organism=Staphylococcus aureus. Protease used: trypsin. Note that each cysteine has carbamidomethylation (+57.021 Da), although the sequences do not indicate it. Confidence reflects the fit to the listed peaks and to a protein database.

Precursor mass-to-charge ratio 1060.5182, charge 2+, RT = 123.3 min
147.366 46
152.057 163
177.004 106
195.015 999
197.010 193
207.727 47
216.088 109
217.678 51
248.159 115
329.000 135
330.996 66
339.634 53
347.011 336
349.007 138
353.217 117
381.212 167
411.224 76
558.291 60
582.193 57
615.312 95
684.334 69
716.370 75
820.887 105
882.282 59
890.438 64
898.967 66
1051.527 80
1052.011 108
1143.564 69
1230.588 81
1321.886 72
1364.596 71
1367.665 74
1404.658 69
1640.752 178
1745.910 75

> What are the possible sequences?
  [Gln->pyro-Glu]-QGIVVGTDHSAENITGFYTK	99%

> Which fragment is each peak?
248.159 [y2], 411.224 [y3], 558.291 [y4], 615.312 [y5], 716.370 [y6], 1143.564 [y10], 1230.588 [y11], 1367.665 [y12], 684.334 [y12^2], 1640.752 [y15], 820.887 [y15^2], 381.212 [b4], 890.438 [b9], 1404.658 [b14], 353.217 [a4], 1051.527 [precursor-H2O^2], 1052.011 [precursor-NH3^2]

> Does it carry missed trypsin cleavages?
No, none.